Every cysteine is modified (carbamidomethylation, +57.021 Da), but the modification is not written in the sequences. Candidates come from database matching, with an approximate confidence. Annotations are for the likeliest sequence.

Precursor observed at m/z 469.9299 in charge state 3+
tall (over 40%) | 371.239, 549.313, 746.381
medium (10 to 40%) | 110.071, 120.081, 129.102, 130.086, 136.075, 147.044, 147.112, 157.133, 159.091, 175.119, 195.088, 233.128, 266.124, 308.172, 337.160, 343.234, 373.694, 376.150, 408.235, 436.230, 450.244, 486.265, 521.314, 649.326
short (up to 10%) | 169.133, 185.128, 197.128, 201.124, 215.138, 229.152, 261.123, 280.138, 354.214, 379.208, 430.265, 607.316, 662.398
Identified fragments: 110.071 -> imm. H; 136.075 -> imm. Y; 169.133 -> int PV-CO; 175.119 -> y1; 195.088 -> b2; 197.128 -> int PV; 233.128 -> int PY-CO; 261.123 -> int PY; 266.124 -> b3; 280.138 -> int HAA; 337.160 -> b4; 354.214 -> y3-NH3; 371.239 -> y3; 373.694 -> y6++; 376.150 -> int PYD; 379.208 -> int HAAV; 408.235 -> a5; 436.230 -> b5; 486.265 -> y4; 549.313 -> b6; 649.326 -> y5; 662.398 -> b7; 746.381 -> y6
Likeliest peptide: GHAAVLLPYDPVR (99%)
Modifications: none
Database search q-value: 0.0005
Precursor neutral mass: 1406.768 Da
Residues the ladder does not order: G1-H2, P11-V12

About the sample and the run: The protease used was trypsin. Acquisition: HCD on Q Exactive.